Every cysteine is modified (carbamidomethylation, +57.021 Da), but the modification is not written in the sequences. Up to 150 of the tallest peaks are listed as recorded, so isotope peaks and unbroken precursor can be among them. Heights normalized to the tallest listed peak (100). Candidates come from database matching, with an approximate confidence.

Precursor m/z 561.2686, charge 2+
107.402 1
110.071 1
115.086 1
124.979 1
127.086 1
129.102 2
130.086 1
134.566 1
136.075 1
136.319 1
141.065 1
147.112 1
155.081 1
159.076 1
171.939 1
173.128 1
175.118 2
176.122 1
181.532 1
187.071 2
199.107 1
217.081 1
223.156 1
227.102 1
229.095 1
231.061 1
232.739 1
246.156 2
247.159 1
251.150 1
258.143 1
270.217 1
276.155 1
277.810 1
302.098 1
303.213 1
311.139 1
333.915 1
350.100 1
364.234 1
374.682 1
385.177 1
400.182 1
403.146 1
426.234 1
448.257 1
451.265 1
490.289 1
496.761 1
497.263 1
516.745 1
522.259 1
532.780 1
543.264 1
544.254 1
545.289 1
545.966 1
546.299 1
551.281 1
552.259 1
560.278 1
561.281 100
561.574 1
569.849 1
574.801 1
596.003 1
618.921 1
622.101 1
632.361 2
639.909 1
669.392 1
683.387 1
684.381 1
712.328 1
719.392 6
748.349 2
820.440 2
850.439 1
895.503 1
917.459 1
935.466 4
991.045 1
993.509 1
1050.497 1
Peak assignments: 129.10 y1-H2O, 130.09 y1-NH3, 147.11 y1, 159.08 a2, 187.07 b2, 217.08 int DT, 231.06 int DD, 258.14 y2-H2O, 276.16 y2, 302.10 b3, 403.15 b4, 490.29 y4, 516.75 y10-H2O^2, 552.26 p-H2O^2, 632.36 y6, 719.39 y7, 820.44 y8, 917.46 y9-H2O, 935.47 y9, 1050.50 y10
Match: ADDTSAATIEK 99%
Mods: none; Mass error: -1.9 ppm; Share of listed intensity explained: 17%; Bond coverage: 8 of 10; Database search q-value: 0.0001; Source protein: WW domain-binding protein 11 (WBP11, Q9Y2W2); Location: 546-556; Organism: Homo sapiens; Observed mass: 1120.523 Da

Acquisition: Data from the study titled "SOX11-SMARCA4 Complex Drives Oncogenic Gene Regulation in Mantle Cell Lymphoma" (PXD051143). Sample source (organism): Homo sapiens. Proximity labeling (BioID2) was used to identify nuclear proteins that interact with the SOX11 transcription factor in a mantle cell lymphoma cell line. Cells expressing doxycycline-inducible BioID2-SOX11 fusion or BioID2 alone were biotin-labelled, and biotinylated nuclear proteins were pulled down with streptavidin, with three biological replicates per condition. Experimental condition: strain: JVM2; material: nuclear protein extract; genotype: BioID2-SOX11 fusion; treatment: doxycycline 0.1 ug/mL and biotin 50 uM; time: 24 h; extract: streptavidin pull-down of biotinylated proteins. Protease used: trypsin. Instrument: Orbitrap Fusion Lumos; fragmentation: HCD.